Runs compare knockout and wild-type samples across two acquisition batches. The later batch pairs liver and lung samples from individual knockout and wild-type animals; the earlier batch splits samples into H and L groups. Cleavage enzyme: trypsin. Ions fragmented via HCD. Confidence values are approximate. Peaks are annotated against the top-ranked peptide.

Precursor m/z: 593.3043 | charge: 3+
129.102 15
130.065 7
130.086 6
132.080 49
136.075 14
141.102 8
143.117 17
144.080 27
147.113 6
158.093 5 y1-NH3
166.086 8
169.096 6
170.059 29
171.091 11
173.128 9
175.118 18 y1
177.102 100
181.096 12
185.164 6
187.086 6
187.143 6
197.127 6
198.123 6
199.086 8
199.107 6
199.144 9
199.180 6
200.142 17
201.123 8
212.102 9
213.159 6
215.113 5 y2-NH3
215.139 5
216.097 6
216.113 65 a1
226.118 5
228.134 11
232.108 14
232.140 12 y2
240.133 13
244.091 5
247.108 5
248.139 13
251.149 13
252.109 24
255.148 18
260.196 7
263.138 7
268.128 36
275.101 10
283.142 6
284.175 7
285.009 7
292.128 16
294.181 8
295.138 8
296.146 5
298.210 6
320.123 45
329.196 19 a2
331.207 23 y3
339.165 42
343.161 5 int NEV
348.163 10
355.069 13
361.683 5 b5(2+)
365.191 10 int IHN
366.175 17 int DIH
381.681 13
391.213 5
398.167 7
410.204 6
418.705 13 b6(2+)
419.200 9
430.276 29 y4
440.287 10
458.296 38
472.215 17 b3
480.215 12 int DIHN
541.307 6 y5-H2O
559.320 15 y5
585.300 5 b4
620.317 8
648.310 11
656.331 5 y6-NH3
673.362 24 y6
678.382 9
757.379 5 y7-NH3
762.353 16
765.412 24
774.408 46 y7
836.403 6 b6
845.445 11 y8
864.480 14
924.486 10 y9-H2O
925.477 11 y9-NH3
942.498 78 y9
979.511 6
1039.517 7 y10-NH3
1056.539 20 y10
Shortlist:
  (+57.02)-WIDIHNPATNEVVGR - 35%
  WIDIH(+57.02)NPATNEVVGR - 25%
  WID(+57.02)IHNPATNEVVGR - 15%
  something unlisted - 25%
The doubt is over which residue is modified.
Measured neutral mass: 1776.891 Da